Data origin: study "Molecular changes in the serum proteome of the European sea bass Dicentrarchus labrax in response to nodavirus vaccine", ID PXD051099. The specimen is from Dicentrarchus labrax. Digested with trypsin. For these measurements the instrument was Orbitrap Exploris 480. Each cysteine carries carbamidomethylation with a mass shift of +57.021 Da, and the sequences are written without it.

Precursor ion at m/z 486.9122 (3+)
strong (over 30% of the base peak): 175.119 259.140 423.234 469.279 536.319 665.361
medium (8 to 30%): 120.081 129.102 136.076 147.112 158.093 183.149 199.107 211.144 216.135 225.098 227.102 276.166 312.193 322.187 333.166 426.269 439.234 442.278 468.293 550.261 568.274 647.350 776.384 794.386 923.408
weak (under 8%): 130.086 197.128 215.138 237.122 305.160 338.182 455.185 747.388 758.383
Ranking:
#1 ISHTQ(deam)PEEITFR | 99%
Cleavages seen: 9 of 11
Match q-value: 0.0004
Neutral mass: 1457.715 Da
Stretches of unproven order: I1-H3
Peak annotations: 175.119 -> y1, 423.234 -> y3, 665.361 -> y5, 536.319 -> y4, 568.274 -> b5, 322.187 -> y2, 550.261 -> b5-H2O, 120.081 -> F immonium, 333.166 -> b6 2+, 227.102 -> internal Q(deam)P, 923.408 -> b8, 225.098 -> internal SH, 647.350 -> y5-H2O, 158.093 -> y1-NH3, 199.107 -> internal Q(deam)P-CO, 439.234 -> b4, 197.128 -> internal IT-H2O, 338.182 -> b3, 215.138 -> internal IT, 455.185 -> internal SHTQ(deam), 305.160 -> y2-NH3